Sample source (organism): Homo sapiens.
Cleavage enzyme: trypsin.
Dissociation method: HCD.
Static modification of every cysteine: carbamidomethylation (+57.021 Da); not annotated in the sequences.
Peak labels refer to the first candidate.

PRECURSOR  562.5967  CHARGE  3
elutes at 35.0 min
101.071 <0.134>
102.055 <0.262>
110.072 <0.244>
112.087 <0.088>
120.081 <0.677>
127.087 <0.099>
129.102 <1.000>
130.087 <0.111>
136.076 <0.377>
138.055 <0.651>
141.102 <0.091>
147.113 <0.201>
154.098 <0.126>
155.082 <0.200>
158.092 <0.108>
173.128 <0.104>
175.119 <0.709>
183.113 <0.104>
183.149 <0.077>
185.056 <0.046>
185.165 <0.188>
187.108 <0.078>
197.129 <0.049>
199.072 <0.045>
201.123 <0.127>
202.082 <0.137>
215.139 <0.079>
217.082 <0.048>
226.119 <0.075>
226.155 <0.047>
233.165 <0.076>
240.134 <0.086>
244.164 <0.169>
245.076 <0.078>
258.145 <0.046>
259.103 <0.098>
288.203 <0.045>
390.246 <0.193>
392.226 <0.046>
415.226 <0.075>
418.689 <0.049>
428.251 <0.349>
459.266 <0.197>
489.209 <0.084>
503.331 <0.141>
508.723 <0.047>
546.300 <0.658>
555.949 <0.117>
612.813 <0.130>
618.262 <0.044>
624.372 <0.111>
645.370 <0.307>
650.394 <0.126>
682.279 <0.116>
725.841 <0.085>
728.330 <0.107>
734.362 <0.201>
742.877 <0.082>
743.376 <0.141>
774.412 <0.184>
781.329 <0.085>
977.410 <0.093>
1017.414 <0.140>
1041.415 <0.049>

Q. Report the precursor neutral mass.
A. M = (m/z − 1.00728) × 3 = 1684.768 Da.

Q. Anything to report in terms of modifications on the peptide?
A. Yes - oxidation on M2.

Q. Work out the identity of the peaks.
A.
101.071	imm Q
102.055	imm E
112.087	imm R-NH3
136.076	imm Y
155.082	b2-CH4SO
158.092	y1-NH3
175.119	y1
259.103	SGN internal
288.203	y2
459.266	y4
546.300	y5
612.813	y10^2+
618.262	b5
645.370	y6
725.841	y12-NH3^2+
734.362	y12^2+
774.412	y7
781.329	b6
977.410	b8-CH4SO
1041.415	b8

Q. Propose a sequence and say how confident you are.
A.
* AM(+15.99)QDRYMEVSGNLR	firm

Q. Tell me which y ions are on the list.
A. y1, y2, y4, y5, y6, y7, y10 and y12.

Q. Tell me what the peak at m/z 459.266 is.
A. Ion y4 is the peak at m/z 459.266: the last 4 residues (GNLR), charge 1+.

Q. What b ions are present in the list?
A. b5, b6 and b8.